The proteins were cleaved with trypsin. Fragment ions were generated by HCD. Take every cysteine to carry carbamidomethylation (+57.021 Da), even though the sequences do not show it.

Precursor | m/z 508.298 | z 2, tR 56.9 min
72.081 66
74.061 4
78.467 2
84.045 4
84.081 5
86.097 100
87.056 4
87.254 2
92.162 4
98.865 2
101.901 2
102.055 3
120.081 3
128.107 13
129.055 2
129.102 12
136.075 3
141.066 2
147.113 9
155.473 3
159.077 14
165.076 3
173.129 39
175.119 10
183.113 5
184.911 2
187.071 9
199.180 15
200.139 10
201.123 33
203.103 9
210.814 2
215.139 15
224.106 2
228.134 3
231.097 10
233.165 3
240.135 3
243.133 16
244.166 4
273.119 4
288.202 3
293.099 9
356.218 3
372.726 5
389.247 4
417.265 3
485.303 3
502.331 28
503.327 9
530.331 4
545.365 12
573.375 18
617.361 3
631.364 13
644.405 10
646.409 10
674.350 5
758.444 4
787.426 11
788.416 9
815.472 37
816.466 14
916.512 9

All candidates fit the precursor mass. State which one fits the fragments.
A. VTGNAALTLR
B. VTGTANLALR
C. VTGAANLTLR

A, VTGNAALTLR.

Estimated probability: 0.99
Matched peaks: 175.119 = y1 +R, 288.202 = y2 +L, 389.247 = y3 +T, 502.331 = y4 +L, 573.375 = y5 +A, 644.405 = y6 +A, 758.444 = y7 +N, 815.472 = y8 +G, 916.512 = y9 +T, 201.123 = b2 +VT, 485.303 = y4-NH3, 183.113 = b2-H2O, 240.135 = b3-H2O, 173.129 = a2, 141.066 = int(TG-H2O), 159.077 = int(TG), 215.139 = int(LT), 273.119 = int(TGN), 72.081 = imm(V), 74.061 = imm(T), 86.097 = imm(L/I), 87.056 = imm(N)